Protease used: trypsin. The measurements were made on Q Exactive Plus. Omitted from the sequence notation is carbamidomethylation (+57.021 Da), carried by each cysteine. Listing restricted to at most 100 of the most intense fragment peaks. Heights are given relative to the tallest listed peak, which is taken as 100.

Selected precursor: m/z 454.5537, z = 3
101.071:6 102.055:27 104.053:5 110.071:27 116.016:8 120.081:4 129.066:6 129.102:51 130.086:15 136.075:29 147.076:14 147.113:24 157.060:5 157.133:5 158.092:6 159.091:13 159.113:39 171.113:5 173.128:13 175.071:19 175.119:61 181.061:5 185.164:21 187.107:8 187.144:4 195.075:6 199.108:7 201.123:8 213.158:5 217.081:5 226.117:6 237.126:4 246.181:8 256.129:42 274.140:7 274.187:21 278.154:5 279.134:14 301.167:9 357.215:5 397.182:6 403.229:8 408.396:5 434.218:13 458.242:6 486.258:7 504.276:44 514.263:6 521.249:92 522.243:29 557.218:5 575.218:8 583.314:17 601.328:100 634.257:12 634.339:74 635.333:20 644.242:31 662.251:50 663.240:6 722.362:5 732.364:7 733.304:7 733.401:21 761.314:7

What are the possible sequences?
ERECSVPTLDR
Conf.: 0.99

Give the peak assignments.
175.119 y1, 403.229 y3, 504.276 y4, 601.328 y5, 301.167 y5++, 575.218 b4, 662.251 b5, 761.314 b6, 158.092 y1-NH3, 486.258 y4-H2O, 583.314 y5-H2O, 397.182 b3-H2O, 557.218 b4-H2O, 644.242 b5-H2O, 102.055 a1, 634.257 a5

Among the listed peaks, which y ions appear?
y1, y3, y4 and y5.